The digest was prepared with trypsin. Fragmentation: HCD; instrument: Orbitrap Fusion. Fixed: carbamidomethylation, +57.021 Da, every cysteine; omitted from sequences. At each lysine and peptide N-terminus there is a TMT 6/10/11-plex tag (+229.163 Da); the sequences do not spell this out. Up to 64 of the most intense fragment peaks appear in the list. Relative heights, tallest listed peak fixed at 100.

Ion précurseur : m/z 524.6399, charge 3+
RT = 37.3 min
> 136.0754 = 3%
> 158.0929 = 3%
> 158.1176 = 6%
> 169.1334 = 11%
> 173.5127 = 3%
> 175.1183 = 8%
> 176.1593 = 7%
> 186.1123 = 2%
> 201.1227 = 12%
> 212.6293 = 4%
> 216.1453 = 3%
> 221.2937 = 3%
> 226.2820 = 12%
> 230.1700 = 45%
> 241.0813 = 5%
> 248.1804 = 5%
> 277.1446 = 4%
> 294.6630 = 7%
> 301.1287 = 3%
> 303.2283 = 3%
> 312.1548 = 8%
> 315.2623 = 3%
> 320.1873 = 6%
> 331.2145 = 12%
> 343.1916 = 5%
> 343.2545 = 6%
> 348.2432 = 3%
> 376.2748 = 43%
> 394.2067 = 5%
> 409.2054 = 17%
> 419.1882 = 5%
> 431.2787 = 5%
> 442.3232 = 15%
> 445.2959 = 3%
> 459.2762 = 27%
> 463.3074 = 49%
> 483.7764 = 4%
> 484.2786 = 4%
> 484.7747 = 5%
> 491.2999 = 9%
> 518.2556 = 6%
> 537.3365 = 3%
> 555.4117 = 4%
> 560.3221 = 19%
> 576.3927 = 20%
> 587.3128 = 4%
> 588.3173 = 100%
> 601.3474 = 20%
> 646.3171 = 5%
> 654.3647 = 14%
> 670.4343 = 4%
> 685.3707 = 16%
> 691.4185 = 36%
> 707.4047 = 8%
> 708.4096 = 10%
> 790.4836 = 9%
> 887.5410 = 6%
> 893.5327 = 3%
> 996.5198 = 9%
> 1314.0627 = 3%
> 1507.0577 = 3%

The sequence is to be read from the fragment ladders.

Charge 3+ and m/z 524.6399 put the neutral mass of the precursor at 1570.898 Da.

y ions: C-terminus first, starting mass water plus a proton (19.018):
y1 376.2748: +357.2570 = K(+229.16)
y2 463.3074: +87.0326 = S
y3 576.3927: +113.0853 = L/I
y4 691.4185: +115.0258 = D
y5 790.4836: +99.0651 = V
y6 887.5410: +97.0574 = P
From the last y ion to the whole peptide (MH+): 684.36 = a stretch of undetermined residues

b series, reading in from the N-terminus, initial value a proton (1.007):
b1 331.2145: +330.2072 = T with the terminal +229.16
b2 459.2762: +128.0617 = Q
b3 588.3173: +129.0411 = E
b4 685.3707: +97.0534 = P
b 996.5198: +311.1491 = a stretch of undetermined residues
Last b ion to whole peptide (MH+, less water): 557.37 = a stretch of undetermined residues

TQEPPVDLSK matches; calculated mass 1570.897 Da. Caveat: nothing in these steps tells L from I.

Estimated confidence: near certain
Explained peaks:
y1 +K: 376.2748
y2 +S: 463.3074
y3 +L: 576.3927
y4 +D: 691.4185
y5 +V: 790.4836
y6 +P: 887.5410
b1 +T: 331.2145
b2 +Q: 459.2762
b3 +E: 588.3173
b4 +P: 685.3707
b7 +PVD: 996.5198
y2-H2O: 445.2959
a2: 431.2787
a3: 560.3221
internal LS: 201.1227
internal PVD: 312.1548
internal PPVD: 409.2054
tag ion: 230.1700